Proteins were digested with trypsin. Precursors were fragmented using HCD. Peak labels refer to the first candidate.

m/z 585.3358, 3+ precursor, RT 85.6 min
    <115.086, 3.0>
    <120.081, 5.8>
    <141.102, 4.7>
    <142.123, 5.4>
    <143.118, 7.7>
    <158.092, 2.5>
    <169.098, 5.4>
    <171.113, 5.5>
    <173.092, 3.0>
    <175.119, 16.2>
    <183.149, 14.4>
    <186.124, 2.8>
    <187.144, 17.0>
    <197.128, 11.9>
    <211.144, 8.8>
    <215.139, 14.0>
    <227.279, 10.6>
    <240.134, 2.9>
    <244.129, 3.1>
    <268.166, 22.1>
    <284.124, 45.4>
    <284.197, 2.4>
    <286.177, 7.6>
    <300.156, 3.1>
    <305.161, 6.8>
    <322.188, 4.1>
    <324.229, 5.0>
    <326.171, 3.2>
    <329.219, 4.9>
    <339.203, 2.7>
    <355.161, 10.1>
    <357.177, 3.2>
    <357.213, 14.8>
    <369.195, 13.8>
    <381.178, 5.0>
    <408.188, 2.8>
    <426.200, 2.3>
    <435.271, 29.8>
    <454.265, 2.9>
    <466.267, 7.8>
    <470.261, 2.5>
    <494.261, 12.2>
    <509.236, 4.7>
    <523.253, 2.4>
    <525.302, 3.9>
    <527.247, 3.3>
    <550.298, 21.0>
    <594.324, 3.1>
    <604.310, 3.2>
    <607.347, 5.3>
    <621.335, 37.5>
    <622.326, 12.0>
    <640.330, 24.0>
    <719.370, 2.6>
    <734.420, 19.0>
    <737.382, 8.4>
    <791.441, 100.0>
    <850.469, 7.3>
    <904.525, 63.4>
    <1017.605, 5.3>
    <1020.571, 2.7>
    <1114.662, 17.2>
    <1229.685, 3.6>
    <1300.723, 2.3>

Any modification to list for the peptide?
No, none.

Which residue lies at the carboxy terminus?
Arginine, R.

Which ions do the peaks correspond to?
175.12 = y1 +R | 322.19 = y2 +F | 435.27 = y3 +L | 550.30 = y4 +D | 621.34 = y5 +A | 734.42 = y6 +L | 791.44 = y7 +G | 904.53 = y8 +L | 1017.61 = y9 +I | 1114.66 = y10 +P | 1229.69 = y11 +D | 1300.72 = y12 +A | 215.14 = b2 +IT | 286.18 = b3 +A | 357.21 = b4 +A | 454.27 = b5 +P | 525.30 = b6 +A | 640.33 = b7 +D | 737.38 = b8 +P | 850.47 = b9 +I | 1020.57 = b11 +LG | 158.09 = y1-NH3 | 305.16 = y2-NH3 | 604.31 = y5-NH3 | 197.13 = b2-H2O | 268.17 = b3-H2O | 339.20 = b4-H2O | 719.37 = b8-H2O | 187.14 = a2 | 329.22 = a4 | 141.10 = internal AP-CO | 143.12 = internal LG-CO | 169.10 = internal AP | 171.11 = internal LG | 173.09 = internal TA | 183.15 = internal PI-CO | 211.14 = internal PI | 240.13 = internal AAP | 244.13 = internal TAA | 284.12 = internal PAD | 284.20 = internal ILG | 300.16 = internal LAD | 324.23 = internal PIL | 326.17 = internal DPI | 355.16 = internal APAD | 357.18 = internal GLAD | 381.18 = internal PADP | 494.26 = internal PADPI | 607.35 = internal PADPIL | 120.08 = immonium F

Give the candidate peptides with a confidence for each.
1. ITAAPADPILGLADLFR (confidence 99%)

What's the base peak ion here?
For m/z 791.441, the assignment is y7: the last 7 residues (GLADLFR), charge 1+.

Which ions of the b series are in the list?
b2, b3, b4, b5, b6, b7, b8, b9 and b11.

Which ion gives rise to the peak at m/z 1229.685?
Peak at m/z 1229.685, assigned y11: the last 11 residues (DPILGLADLFR), charge 1+.